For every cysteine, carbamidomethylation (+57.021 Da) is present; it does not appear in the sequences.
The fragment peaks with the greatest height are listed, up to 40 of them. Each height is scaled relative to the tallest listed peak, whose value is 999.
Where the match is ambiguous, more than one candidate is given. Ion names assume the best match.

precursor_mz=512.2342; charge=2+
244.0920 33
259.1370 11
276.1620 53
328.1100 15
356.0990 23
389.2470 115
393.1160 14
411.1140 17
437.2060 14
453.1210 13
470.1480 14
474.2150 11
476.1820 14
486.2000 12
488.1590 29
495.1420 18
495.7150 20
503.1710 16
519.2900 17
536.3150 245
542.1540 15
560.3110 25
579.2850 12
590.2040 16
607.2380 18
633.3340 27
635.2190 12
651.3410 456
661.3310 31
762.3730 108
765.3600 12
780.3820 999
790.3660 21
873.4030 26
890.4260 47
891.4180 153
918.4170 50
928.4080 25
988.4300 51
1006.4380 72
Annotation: b2+ 244.09 | y2-NH3+ 259.14 | y2+ 276.16 | y3+ 389.25 | b4-H2O+ 470.15 | b4+ 488.16 | y4-NH3+ 519.29 | y4+ 536.32 | y5-H2O+ 633.33 | y5+ 651.34 | y6-H2O+ 762.37 | y6+ 780.38 | y7-H2O+ 890.43 | y7-NH3+ 891.42
Rank 1: DQEDFLTR (99%)
PTMs: none; Intensity explained: 80%; Cleavages seen: 5 of 7; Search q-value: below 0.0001; Protein match: Amino acid permease/ SLC12A domain-containing protein (PDIGIT_LOCUS15159, A0A9W4XSH6); Observed mass: 1022.454 Da; Residues whose order the peaks leave open: D1-Q2, T7-R8

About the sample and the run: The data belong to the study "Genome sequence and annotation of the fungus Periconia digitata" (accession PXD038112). The origin of the sample is Periconia digitata. Sample details: strain: Y3 (CNCM I-4278); material: mycelium. Proteolysis: trypsin. The instrument was timsTOF Pro.